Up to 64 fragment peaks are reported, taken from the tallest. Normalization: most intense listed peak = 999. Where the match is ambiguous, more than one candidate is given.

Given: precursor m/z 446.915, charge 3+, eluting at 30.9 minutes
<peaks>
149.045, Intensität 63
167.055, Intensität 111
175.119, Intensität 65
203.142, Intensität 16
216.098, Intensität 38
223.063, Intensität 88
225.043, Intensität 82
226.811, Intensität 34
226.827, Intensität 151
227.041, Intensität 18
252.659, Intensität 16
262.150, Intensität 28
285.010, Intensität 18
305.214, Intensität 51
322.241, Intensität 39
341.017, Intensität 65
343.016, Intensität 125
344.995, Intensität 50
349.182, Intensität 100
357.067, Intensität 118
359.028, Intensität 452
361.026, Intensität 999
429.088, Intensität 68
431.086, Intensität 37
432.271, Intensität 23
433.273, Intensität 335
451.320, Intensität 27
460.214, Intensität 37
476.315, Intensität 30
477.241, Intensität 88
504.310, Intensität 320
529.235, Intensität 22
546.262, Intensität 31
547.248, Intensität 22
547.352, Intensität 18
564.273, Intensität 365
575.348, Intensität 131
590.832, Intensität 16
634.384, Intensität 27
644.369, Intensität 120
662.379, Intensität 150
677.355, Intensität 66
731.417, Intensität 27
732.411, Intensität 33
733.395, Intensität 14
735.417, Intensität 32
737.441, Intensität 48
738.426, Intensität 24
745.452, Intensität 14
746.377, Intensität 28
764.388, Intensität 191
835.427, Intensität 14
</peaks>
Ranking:
1. (tmtpro)-QAASLSQSSR [99%]
PTMs: a TMTpro tag on the N-terminus
Theoretical neutral mass: 1337.7224 Da
Matched intensity: 44%
Cleavages seen: 9 of 9
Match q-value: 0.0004
Residues whose order the peaks leave open: none
Peak identities: 564.27 is y5 | 433.27 is b1 | 504.31 is b2 | 764.39 is y7 | 662.38 is b4 | 575.35 is b3 | 644.37 is b4-H2O | 349.18 is y3 | 477.24 is y4 | 677.36 is y6 | 175.12 is y1 | 305.21 is whole tag | 216.10 is int. SQ | 460.21 is y4-NH3 | 546.26 is y5-H2O | 476.32 is a2 | 262.15 is y2 | 746.38 is y7-H2O | 634.38 is a4 | 547.25 is y5-NH3 | 547.35 is a3 | 835.43 is y8

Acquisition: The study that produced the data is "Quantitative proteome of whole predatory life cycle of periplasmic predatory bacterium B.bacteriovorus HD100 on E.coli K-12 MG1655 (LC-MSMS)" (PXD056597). The analysed material came from Bdellovibrio bacteriovorus HD100. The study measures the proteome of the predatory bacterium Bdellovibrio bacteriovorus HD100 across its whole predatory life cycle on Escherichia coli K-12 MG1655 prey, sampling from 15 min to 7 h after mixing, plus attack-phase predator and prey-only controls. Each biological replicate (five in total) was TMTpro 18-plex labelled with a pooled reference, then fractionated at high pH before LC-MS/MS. Experimental condition: strain: HD100 and K-12 MG1655; material: cell pellet; genotype: wild type; medium: Ca/HEPES buffer. The protease here was trypsin. MS used: Orbitrap Fusion Lumos.